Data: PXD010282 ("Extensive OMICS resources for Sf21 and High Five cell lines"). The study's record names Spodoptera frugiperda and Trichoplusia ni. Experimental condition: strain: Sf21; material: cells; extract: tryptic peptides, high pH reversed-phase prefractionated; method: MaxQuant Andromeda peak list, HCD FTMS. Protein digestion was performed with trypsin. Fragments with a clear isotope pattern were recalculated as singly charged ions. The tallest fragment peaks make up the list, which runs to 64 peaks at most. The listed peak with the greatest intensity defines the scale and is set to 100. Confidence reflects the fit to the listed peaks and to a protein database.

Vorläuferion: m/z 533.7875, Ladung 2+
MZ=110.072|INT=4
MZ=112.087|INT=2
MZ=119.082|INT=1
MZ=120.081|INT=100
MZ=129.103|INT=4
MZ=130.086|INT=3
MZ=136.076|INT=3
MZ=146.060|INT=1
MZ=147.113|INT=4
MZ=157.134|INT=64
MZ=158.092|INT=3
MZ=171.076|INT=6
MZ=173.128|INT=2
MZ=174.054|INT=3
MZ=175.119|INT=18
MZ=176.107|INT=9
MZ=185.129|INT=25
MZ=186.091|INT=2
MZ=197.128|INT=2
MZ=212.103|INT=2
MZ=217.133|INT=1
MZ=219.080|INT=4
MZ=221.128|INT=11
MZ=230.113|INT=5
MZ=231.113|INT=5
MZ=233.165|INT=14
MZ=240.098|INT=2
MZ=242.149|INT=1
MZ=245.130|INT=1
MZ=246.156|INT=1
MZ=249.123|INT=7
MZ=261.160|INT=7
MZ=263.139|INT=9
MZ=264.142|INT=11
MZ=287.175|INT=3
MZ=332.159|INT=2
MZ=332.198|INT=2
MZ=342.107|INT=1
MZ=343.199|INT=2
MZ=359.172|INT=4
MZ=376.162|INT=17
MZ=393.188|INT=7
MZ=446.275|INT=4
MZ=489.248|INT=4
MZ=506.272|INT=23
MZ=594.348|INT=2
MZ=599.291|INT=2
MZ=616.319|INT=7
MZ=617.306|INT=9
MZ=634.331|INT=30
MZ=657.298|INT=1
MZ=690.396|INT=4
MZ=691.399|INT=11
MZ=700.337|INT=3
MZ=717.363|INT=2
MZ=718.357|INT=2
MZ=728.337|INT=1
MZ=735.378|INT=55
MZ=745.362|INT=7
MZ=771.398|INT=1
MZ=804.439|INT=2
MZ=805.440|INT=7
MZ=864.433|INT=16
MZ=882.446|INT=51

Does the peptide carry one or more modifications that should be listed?
Yes, dioxidation on W7.

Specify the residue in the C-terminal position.
Arginine (R).

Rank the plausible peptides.
ALFTQLW[Dioxidation]R (fairly confident)

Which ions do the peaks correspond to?
y1 175.119, y2 393.188, y3 506.272, y4 634.331, y5 735.378, y6 882.446, b2 185.129, b3 332.198, y1-NH3 158.092, y2-NH3 376.162, y3-NH3 489.248, y4-H2O 616.319, y4-NH3 617.306, y5-H2O 717.363, y5-NH3 718.357, y6-H2O 864.433, a2 157.134, int(TQ-H2O) 212.103, int(FT-CO) 221.128, int(TQ) 230.113, int(FT-H2O) 231.113, int(LF-CO) 233.165, int(QL) 242.149, int(FT) 249.123, int(LF) 261.160, int(LW[Dioxidation]) 332.159, int(TQL) 343.199, imm R-NH3 112.087, imm F 120.081

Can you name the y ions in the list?
y1, y2, y3, y4, y5 and y6.